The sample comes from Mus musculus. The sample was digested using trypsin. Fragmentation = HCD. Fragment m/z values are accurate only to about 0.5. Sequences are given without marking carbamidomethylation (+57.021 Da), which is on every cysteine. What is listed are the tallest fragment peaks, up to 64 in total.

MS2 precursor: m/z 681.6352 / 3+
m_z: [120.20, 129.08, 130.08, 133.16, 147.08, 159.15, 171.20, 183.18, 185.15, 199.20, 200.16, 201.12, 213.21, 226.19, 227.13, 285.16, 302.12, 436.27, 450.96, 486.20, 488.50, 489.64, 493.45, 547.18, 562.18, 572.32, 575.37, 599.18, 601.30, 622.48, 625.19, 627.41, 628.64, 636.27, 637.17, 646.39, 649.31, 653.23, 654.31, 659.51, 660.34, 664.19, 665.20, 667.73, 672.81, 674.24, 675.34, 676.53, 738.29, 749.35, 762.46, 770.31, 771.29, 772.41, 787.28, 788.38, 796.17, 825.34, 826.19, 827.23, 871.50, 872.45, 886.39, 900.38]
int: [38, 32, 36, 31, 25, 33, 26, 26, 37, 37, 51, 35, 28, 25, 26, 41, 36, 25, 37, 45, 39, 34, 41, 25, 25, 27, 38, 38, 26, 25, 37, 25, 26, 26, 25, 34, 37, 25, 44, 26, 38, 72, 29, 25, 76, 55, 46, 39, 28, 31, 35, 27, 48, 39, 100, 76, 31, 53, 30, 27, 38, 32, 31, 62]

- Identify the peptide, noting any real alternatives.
  WDPSGMLLASCSDDM[+15.9949]TLK [0.99]

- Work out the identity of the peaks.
  m/z 129.08: y1-H2O+
m/z 147.08: y1+
m/z 159.15: immonium W
m/z 302.12: b2+
m/z 486.20: b4+ or b9++
m/z 572.32: y10++
m/z 628.64: y11++
m/z 653.23: b12++
m/z 674.24: b6+
m/z 738.29: y6+
m/z 770.31: y14-H2O++ or b7-NH3+
m/z 787.28: b7+
m/z 825.34: y7+
m/z 826.19: y7+ isotope
m/z 871.50: y16++
m/z 900.38: b8+

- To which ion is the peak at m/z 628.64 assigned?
  The m/z 628.64 peak is y11++, meaning the last 11 residues (LASCSDDMTLK), charge 2+.

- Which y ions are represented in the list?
  y1, y6, y7, y10, y11 and y16.

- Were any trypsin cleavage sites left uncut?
  None present.

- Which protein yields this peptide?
  F-box-like/WD repeat-containing protein TBL1X (Tbl1x, Q9QXE7), residues 370 to 387.